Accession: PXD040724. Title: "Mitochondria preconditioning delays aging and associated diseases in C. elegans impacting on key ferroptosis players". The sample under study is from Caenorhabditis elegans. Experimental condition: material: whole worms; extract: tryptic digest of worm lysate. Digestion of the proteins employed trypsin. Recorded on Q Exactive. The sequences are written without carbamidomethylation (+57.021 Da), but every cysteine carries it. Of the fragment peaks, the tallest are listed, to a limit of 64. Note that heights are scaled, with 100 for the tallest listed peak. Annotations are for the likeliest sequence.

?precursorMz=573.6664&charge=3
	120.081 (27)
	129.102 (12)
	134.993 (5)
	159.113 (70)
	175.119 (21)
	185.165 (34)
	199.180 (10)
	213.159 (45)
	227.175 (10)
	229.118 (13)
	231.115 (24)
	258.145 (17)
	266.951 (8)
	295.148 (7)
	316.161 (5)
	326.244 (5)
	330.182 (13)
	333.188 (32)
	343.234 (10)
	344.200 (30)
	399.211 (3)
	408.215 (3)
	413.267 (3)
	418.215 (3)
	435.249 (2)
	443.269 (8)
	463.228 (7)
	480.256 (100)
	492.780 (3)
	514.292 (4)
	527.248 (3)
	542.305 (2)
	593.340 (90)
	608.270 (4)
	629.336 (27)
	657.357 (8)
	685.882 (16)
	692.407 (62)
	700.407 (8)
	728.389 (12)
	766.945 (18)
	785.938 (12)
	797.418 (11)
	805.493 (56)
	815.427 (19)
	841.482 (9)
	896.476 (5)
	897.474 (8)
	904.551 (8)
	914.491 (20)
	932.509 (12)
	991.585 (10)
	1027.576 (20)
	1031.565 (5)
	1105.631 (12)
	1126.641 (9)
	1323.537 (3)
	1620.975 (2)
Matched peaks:
y4	480.256
y5	593.340
a2	159.113
y6	692.407
y7	805.493
VL internal	213.159
VL-CO internal	185.165
y3	333.188
imm F	120.081
y1	175.119
b9	914.491
b10	1027.576
b8	815.427
y14++	766.945
b3	258.145
ID internal	229.118
y10	1105.631
b7	728.389
b8-H2O	797.418
y9	991.585
b11	1126.641
b9-NH3	897.474
y8	904.551
y4-NH3	463.228
LVL internal	326.244
b9-H2O	896.476
y3-NH3	316.161
b10++	514.292
b8-H2O++	399.211
b8++	408.215
Best candidate: SVAIDKNSVLVLFGTR
Estimated probability: 0.99
Monoisotopic mass: 1717.9727 Da
Error: +2.7 ppm
Explained intensity: 74%
Bonds covered: 11 of 15
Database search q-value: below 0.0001
Species: Caenorhabditis elegans
Observed mass: 1717.977 Da